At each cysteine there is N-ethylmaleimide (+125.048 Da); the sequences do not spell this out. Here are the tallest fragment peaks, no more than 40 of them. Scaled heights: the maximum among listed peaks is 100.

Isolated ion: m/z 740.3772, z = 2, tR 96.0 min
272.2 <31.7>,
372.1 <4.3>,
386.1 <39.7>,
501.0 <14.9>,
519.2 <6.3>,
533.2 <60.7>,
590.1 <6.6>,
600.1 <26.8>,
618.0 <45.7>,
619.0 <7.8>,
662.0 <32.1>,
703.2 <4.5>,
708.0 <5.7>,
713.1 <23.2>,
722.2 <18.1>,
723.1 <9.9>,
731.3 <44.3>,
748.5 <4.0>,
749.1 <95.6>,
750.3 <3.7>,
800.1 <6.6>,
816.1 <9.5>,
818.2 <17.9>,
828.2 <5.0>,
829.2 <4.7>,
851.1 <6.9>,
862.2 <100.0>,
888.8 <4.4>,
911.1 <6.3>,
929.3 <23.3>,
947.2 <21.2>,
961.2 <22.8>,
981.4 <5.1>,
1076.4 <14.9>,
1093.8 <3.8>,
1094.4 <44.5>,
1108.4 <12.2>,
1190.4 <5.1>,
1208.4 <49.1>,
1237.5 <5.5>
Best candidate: EIEFVISEFNPR
Conf.: almost certain, 99%
Mods: none | Elemental formula: C68H102N16O21 | Precursor mass error: -0.5 ppm | Backbone bonds with an ion: 9 of 11 | Stretches of unproven order: E1-I2, P11-R12
Fragment assignments:
- 862.2: y7
- 749.1: y6
- 533.2: y4
- 1208.4: b10
- 618.0: b5
- 1094.4: b9
- 386.1: y3
- 662.0: y5
- 272.2: y2
- 600.1: b5-H2O
- 929.3: b8-H2O
- 713.1: b6-H2O
- 961.2: y8
- 947.2: b8
- 818.2: b7
- 1076.4: b9-H2O
- 501.0: b4-H2O
- 1108.4: y9
- 619.0: b5 isotope
- 800.1: b7-H2O
- 590.1: a5
- 519.2: b4
- 1237.5: y10
- 1190.4: b10-H2O
- 703.2: a6
- 372.1: b3

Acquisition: Digestion protease: trypsin. Tandem mass spectra were obtained on Orbitrap Fusion Lumos by means of CID fragmentation. Low-resolution MS/MS; allow 0.5 m/z on fragment masses.